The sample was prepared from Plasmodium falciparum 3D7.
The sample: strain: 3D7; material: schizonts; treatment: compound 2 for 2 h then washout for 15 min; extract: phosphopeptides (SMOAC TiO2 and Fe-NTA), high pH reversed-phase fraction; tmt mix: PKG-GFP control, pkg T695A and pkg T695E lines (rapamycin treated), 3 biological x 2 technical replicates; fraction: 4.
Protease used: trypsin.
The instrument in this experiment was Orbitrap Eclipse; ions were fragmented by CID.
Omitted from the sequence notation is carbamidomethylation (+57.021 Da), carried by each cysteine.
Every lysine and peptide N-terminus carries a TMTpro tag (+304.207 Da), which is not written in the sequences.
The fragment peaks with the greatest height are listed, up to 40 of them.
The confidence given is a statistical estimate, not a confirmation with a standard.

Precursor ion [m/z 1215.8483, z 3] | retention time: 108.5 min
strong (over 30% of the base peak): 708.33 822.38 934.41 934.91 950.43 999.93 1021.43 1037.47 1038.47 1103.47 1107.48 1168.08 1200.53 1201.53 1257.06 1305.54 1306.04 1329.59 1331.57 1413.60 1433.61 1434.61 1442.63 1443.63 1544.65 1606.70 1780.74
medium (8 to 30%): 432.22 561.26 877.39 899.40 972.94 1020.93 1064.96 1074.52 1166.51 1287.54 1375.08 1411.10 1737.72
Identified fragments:
432.22,y3 +QER
561.26,y4 +E
708.33,y5 +F
822.38,y6 +N
950.43,y8 +GA
1037.47,y9 +S
1200.53,y10 +Y
1442.63,y12 +NQ
899.40,b5
1433.61,b10
1074.52,b8-98
1038.47,y9 13C
1434.61,b10 13C
1443.63,y12 13C
Shortlist: {"S[Phospho]QNNASGENFSQMNFYNQYSGANFEQER": "moderate", "SQNNAS[Phospho]GENFSQMNFYNQYSGANFEQER": "very low"}
From protein: Inner membrane complex protein 1c, putative (PF3D7_1003600, Q8IK01) | Neutral mass: 3644.523 Da